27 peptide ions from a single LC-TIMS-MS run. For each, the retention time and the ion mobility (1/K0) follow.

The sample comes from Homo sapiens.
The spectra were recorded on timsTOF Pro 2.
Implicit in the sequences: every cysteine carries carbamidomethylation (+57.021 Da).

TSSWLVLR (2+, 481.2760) RT 66.4 min; 1/K0 = 0.834
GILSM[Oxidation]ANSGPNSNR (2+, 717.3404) RT 38.3 min; 1/K0 = 1.001
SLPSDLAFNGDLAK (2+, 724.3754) RT 72.1 min; 1/K0 = 1.010
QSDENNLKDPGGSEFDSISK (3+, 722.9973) RT 51.9 min; 1/K0 = 0.918
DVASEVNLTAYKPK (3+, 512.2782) RT 58.9 min; 1/K0 = 0.851
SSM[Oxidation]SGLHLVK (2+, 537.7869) RT 36.3 min; 1/K0 = 0.915
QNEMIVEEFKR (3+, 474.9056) RT 53.4 min; 1/K0 = 0.797
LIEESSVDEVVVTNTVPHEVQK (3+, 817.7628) RT 68.0 min; 1/K0 = 1.096
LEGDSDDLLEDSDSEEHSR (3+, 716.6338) RT 51.0 min; 1/K0 = 0.946
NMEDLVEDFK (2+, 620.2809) RT 83.9 min; 1/K0 = 0.941
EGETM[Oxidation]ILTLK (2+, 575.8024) RT 58.2 min; 1/K0 = 0.938
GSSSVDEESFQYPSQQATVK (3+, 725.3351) RT 56.2 min; 1/K0 = 0.940
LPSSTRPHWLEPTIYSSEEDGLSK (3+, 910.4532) RT 66.6 min; 1/K0 = 1.072
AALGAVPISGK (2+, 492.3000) RT 50.6 min; 1/K0 = 0.851
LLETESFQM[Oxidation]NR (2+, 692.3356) RT 50.5 min; 1/K0 = 1.004
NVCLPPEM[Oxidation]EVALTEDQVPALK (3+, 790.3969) RT 81.8 min; 1/K0 = 1.025
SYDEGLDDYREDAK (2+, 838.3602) RT 44.6 min; 1/K0 = 1.083
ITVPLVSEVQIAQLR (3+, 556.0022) RT 90.1 min; 1/K0 = 0.846
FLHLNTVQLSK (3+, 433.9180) RT 59.3 min; 1/K0 = 0.768
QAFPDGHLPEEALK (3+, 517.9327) RT 59.1 min; 1/K0 = 0.911
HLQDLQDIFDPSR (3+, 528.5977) RT 73.2 min; 1/K0 = 0.847
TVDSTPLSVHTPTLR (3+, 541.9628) RT 58.3 min; 1/K0 = 0.845
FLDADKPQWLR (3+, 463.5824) RT 64.7 min; 1/K0 = 0.842
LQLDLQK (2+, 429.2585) RT 51.2 min; 1/K0 = 0.814
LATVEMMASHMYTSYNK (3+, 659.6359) RT 68.0 min; 1/K0 = 0.934
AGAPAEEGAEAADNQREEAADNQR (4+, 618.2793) RT 33.2 min; 1/K0 = 0.883
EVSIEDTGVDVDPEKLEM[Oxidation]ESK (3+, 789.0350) RT 70.0 min; 1/K0 = 0.945